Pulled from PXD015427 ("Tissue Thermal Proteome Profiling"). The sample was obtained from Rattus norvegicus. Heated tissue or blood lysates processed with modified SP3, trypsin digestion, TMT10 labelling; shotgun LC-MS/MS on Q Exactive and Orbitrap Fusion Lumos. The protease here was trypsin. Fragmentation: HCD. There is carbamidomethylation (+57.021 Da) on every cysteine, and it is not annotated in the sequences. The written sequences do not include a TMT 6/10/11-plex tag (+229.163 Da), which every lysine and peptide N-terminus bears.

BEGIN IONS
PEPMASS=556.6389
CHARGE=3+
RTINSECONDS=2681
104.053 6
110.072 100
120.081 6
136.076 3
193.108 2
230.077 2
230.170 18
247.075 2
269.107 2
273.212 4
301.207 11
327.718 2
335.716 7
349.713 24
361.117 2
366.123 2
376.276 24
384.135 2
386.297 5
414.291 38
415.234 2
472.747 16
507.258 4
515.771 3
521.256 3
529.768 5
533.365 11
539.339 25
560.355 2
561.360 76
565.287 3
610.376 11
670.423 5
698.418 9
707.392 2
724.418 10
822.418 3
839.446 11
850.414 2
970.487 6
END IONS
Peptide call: ALFHMDNAYK
Posterior probability: 99%
Formula: C71[13C]8H120N16[15N]2O19S
Calculated mass: 1666.8907 Da
Backbone bonds with an ion: 9 of 9
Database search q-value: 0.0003
Protein match: Xanthine dehydrogenase/oxidase (Xdh, P22985)
Protein positions: 881-890
Taxon: Rattus norvegicus
Peak annotations: 104.053 = immonium M, 110.072 = immonium H, 120.081 = immonium F, 136.076 = immonium Y, 230.077 = int(DN), 230.170 = whole tag, 247.075 = int(MD), 269.107 = int(HM), 273.212 = a(1), 301.207 = b(1), 349.713 = b(4) 2+, 361.117 = int(MDN), 376.276 = y(1), 384.135 = int(HMD), 386.297 = a(2), 414.291 = b(2), 415.234 = b(5) 2+, 472.747 = b(6) 2+, 521.256 = b(7)-NH3 2+, 529.768 = b(7) 2+, 533.365 = a(3), 539.339 = y(2), 561.360 = b(3), 565.287 = b(8) 2+, 610.376 = y(3), 670.423 = a(4), 698.418 = b(4), 707.392 = y(4)-NH3, 724.418 = y(4), 822.418 = y(5)-NH3, 839.446 = y(5), 970.487 = y(6)